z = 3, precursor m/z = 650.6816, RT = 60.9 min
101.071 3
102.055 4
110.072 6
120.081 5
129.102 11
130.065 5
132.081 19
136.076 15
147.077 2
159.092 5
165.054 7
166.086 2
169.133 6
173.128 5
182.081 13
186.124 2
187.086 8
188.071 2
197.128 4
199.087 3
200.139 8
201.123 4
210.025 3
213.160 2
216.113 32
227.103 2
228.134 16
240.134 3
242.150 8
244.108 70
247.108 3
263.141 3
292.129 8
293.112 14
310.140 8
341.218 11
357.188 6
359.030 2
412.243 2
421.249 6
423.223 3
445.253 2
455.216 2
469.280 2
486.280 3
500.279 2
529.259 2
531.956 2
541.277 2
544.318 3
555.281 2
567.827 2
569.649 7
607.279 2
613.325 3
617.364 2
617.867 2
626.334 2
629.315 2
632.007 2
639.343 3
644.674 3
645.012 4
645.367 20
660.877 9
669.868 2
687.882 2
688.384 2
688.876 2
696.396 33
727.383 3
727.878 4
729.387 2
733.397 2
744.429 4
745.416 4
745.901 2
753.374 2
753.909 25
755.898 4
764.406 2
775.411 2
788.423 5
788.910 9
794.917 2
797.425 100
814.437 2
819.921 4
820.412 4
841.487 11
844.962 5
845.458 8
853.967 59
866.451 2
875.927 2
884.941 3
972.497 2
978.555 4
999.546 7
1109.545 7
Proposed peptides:
* GWLSDASVRHPVTVARAQ	firm, 99%
PTMs: none
Elemental formula: C85H136N28O25
Share of listed intensity explained: 64%
Bond coverage: 15 of 17
Protein match: Versican core protein (VCAN, P13611)
Residues: 297-314
Observed mass: 1949.023 Da
Peptide ends: one end was not made by the enzyme
Order not fixed by the main ion series: G1-W2, R16-A17
Peak labels:
  147.08 y1
  445.25 y4
  544.32 y5
  645.37 y6
  744.43 y7
  841.49 y8
  421.25 y8^2
  978.56 y9
  567.83 y10^2
  617.36 y11^2
  660.88 y12^2
  696.40 y13^2
  753.91 y14^2
  797.43 y15^2
  531.96 y15^3
  853.97 y16^2
  569.65 y16^3
  244.11 b2
  357.19 b3
  972.50 b9
  1109.55 b10
  555.28 b10^2
  788.91 b15^2
  412.24 y8-H2O^2
  687.88 y13-NH3^2
  788.42 y15-H2O^2
  844.96 y16-H2O^2
  845.46 y16-NH3^2
  216.11 a2
  644.67 precursor-H2O^3
  645.01 precursor-NH3^3
  169.13 internal PV-CO
  173.13 internal LS-CO
  197.13 internal PV
  201.12 internal LS
  101.07 imm Q
  110.07 imm H
  159.09 imm W
  688.38 y13-NH3^2 13C

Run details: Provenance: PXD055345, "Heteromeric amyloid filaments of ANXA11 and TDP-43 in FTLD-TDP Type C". organism=Homo sapiens. Sample conditions: material: prefrontal cortex, sarkosyl-insoluble filament extract; clinical group: FTLD-TDP type C; extract: sarkosyl-insoluble, chymotrypsin digest; fraction: 2. Enzyme: chymotrypsin. The spectra come from Q Exactive Plus, and fragmentation was by HCD.